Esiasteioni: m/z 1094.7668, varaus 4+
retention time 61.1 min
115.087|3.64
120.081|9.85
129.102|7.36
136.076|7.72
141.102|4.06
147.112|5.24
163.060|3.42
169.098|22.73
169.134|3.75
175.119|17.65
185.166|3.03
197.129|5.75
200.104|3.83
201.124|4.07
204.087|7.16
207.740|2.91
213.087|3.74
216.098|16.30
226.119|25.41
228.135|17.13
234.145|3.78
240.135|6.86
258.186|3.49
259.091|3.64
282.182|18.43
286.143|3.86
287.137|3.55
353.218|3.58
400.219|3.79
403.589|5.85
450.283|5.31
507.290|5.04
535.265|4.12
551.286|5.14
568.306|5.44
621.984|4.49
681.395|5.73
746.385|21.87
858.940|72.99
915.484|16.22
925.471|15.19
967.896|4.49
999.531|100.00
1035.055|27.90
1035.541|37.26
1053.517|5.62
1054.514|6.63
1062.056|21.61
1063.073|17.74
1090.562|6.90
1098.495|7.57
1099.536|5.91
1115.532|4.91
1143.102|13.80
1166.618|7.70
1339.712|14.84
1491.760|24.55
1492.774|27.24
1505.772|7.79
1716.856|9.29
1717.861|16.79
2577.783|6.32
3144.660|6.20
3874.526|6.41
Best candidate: M(+15.99)DSC(+57.02)PVVGEFPC(+57.02)QNDINLSQAPALPQPEVIQNMTEFKR - fairly high, 90%
Modifications: oxidation on M1, carbamidomethylation on C4 and carbamidomethylation on C12; Formula: C187H295N51O62S4; Matched intensity: 69%; Bonds covered: 10 of 37; Source protein: Insulin-degrading enzyme (IDE, P14735); Residues: 963-1000
Fragment annotation:
* 120.08 = F immonium
* 141.10 = internal AP-CO
* 169.10 = internal AP
* 169.13 = internal PV-CO
* 175.12 = y1
* 197.13 = internal PV
* 200.10 = internal QA
* 201.12 = internal LS
* 216.10 = internal SQ
* 226.12 = internal PQ
* 228.14 = internal IN
* 240.14 = internal APA
* 282.18 = internal PAL
* 287.14 = internal SQA
* 353.22 = internal PVVG
* 400.22 = internal LSQA
* 450.28 = y3
* 507.29 = internal PALPQ
* 551.29 = internal PQPEV
* 746.39 = y12++
* 858.94 = y14++
* 915.48 = y15++
* 925.47 = y7
* 999.53 = y17++
* 1035.06 = y18++
* 1053.52 = y8
* 1054.51 = y8 isotope
* 1090.56 = y19-NH3++
* 1166.62 = y9
* 1491.76 = y12
* 1492.77 = y12 isotope
* 1716.86 = y14
* 1717.86 = y14 isotope

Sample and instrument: Source species: Homo sapiens. The spectra were recorded with HCD fragmentation.